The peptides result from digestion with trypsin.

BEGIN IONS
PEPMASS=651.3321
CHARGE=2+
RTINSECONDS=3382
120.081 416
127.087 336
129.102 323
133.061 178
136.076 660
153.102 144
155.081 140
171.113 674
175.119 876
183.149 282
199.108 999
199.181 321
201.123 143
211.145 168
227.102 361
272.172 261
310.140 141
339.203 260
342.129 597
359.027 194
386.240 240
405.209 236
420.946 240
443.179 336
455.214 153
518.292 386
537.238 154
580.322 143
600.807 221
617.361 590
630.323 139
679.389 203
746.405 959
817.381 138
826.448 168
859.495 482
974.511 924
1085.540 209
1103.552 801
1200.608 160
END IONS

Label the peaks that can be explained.
175.119 → y1 +R
405.209 → y3 +TE
518.292 → y4 +L
617.361 → y5 +V
746.405 → y6 +E
859.495 → y7 +I
974.511 → y8 +D
1103.552 → y9 +E
1200.608 → y10 +P
600.807 → y10++
199.108 → b2 +TP
443.179 → b4 +ED
1085.540 → y9-H2O
310.140 → b3-H2O
171.113 → a2
227.102 → internal PE
342.129 → internal PED
455.214 → internal PEDI

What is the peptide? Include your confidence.
TPEDIEVLTER
Estimated probability: 0.99
Competing matches: none in contention

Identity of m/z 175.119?
m/z 175.119 represents y1, namely the last residue (R), charge 1+.